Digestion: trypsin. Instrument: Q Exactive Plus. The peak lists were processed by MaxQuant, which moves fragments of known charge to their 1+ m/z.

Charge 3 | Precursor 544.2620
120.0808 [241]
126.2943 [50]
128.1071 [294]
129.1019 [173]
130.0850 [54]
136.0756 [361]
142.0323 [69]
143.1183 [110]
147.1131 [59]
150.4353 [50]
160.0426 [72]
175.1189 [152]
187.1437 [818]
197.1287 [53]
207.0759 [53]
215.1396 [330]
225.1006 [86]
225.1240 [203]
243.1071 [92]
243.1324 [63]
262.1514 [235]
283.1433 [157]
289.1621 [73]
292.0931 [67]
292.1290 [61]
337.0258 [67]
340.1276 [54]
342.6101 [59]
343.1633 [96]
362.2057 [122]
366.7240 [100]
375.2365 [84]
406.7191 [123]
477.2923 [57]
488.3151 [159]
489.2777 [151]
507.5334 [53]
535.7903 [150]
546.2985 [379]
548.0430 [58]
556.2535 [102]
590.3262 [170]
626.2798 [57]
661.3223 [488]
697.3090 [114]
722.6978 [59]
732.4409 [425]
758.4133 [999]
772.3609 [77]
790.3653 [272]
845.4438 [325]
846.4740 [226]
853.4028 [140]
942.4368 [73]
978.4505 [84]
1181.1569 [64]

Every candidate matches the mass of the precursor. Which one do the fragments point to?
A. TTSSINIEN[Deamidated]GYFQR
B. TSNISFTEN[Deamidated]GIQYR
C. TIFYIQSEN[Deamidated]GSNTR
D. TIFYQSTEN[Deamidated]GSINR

D, TIFYQSTEN[Deamidated]GSINR.

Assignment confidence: high
Ions assigned: 175.1189 is y1, 289.1621 is y2, 489.2777 is y4, 546.2985 is y5, 661.3223 is y6, 790.3653 is y7, 978.4505 is y9, 215.1396 is b2, 362.2057 is b3, 772.3609 is y7-H2O, 626.2798 is y11-H2O^2, 197.1287 is b2-H2O, 187.1437 is a2, 120.0808 is Imm-F, 136.0756 is Imm-Y